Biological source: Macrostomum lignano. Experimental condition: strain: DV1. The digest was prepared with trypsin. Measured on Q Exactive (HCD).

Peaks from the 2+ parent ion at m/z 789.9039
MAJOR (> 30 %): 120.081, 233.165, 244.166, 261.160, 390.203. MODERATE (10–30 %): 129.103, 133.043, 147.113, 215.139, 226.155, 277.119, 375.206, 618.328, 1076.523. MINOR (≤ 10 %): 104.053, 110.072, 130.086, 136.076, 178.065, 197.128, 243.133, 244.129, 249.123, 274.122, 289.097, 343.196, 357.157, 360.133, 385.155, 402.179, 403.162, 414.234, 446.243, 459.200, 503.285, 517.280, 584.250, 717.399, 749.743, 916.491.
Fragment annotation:
ion	m/z
y1 +K	147.113
y2 +P	244.166
y3 +M	375.206
y4 +A	446.243
y5 +A	517.280
y6 +T	618.328
y7 +V	717.399
y9 +QA	916.491
y10 +C(cam)	1076.523
b2 +LF	261.160
b3 +E	390.203
b4 +L	503.285
y1-H2O	129.103
y1-NH3	130.086
y2-H2O	226.155
a2	233.165
int(EL-CO)	215.139
int(EL)	243.133
int(TAA)	244.129
int(FE-CO)	249.123
int(LC(cam))	274.122
int(FE)	277.119
int(C(cam)Q)	289.097
int(AVTA)	343.196
int(C(cam)QA)	360.133
int(ELC(cam)-H2O)	385.155
int(LC(cam)Q)	402.179
int(ELC(cam))	403.162
int(C(cam)QAV)	459.200
immonium M	104.053
immonium F	120.081
immonium C(cam)	133.043
Hits: {"LFELC(cam)QAVTAAMPK": "firm"}
Modified residues: carbamidomethylation on C5 | Error: -0.8 ppm | Explained intensity: 93% | Bond coverage: 11 of 13 | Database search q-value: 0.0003